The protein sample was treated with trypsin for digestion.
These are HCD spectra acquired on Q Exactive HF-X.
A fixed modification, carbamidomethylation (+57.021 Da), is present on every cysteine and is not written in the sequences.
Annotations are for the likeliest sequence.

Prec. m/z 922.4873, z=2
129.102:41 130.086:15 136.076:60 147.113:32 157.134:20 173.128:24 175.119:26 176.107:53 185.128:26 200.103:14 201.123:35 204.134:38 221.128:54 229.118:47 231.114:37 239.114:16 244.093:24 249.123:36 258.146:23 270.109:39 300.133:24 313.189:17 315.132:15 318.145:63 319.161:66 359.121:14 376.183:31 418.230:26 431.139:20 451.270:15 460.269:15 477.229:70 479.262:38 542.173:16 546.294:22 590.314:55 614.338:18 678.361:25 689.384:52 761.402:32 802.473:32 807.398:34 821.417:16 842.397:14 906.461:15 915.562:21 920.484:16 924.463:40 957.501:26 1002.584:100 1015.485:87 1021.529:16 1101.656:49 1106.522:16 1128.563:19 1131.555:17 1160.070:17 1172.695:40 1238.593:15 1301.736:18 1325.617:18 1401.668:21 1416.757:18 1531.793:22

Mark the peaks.
y(1) (147.11) | y(3) (319.16) | y(4) (376.18) | y(5) (477.23) | y(6) (590.31) | y(7) (689.38) | y(8) (802.47) | y(9) (915.56) | y(10) (1002.58) | y(11) (1101.66) | y(12) (1172.70) | y(13) (1301.74) | y(14) (1416.76) | y(15) (1531.79) | b(2) (185.13) | b(3) (313.19) | b(8) (842.40) | y(1)-H2O (129.10) | y(1)-NH3 (130.09) | y(16)-H2O^2+ (821.42) | a(2) (157.13) | internal AVS (258.15) | internal AQD (315.13) | internal QDD (359.12) | internal DDEA (431.14)

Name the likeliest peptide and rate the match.
LAQDDEAVSLIVITGGDK, 99%
Probably co-isolated: HTVLYFYPGDFTSGCTIEAQGFQK/3 at m/z 922.77, with b(2) (239.11) | b(4) (451.27) | y(4) (479.26) | y(6) (678.36) | b(6) (761.40) | y(7) (807.40) | y(8) (920.48) | b(7) (924.46) | y(9) (1021.53) | y(11) (1238.59) | y(12) (1325.62)